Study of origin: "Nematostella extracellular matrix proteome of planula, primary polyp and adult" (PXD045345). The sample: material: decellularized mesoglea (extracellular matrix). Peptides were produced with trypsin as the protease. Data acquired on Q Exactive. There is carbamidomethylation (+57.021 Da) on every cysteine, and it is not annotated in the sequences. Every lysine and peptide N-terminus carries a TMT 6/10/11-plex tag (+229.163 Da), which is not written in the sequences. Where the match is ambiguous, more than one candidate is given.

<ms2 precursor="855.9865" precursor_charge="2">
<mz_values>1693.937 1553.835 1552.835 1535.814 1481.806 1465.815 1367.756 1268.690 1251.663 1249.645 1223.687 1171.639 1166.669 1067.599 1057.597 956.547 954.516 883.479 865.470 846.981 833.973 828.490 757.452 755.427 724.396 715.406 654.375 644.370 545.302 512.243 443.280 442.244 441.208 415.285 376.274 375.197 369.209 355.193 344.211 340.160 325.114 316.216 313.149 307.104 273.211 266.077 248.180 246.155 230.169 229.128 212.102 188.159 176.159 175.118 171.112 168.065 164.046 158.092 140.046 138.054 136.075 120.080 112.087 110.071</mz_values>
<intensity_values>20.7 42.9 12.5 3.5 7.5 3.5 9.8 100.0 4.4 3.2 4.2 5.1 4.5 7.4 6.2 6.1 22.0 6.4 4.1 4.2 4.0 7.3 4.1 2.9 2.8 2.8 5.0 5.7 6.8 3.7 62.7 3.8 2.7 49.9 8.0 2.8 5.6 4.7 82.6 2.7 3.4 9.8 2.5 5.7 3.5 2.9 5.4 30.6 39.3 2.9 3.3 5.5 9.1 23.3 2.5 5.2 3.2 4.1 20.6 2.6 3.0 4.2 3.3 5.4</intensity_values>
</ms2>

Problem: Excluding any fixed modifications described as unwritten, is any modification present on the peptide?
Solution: None.

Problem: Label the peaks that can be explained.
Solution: {"175.118": "y1 +R", "246.155": "y2 +A", "375.197": "y3 +E", "545.302": "y5 +GL", "644.370": "y6 +V", "757.452": "y7 +I", "828.490": "y8 +A", "956.547": "y9 +Q", "1057.597": "y10 +T", "1171.639": "y11 +N", "1268.690": "y12 +P", "1367.756": "y13 +V", "344.211": "b1 +N", "443.280": "b2 +V", "654.375": "b4 +PN", "755.427": "b5 +T", "883.479": "b6 +Q", "954.516": "b7 +A", "1067.599": "b8 +I", "1166.669": "b9 +V", "1223.687": "b10 +G", "1465.815": "b12 +LE", "158.092": "y1-17", "229.128": "y2-17", "1251.663": "y12-17", "865.470": "b6-18", "316.216": "a1", "415.285": "a2", "846.981": "parent-18(2+)", "171.112": "internal-GL", "212.102": "internal-PN", "313.149": "internal-PNT", "441.208": "internal-PNTQ", "512.243": "internal-PNTQA", "112.087": "immonium R-17", "230.169": "whole tag"}

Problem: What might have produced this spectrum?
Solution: NVPNTQAIVGLEAR
Reliability: 0.99

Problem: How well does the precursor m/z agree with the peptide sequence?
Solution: The theoretical m/z is 855.9886, which gives an error of -2.5 ppm.

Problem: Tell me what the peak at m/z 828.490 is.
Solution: m/z 828.490 is due to y8, that is, the last 8 residues (AIVGLEAR), charge 1+.

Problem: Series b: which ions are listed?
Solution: b1, b2, b4, b5, b6, b7, b8, b9, b10 and b12.

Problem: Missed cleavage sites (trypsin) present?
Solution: No site was missed.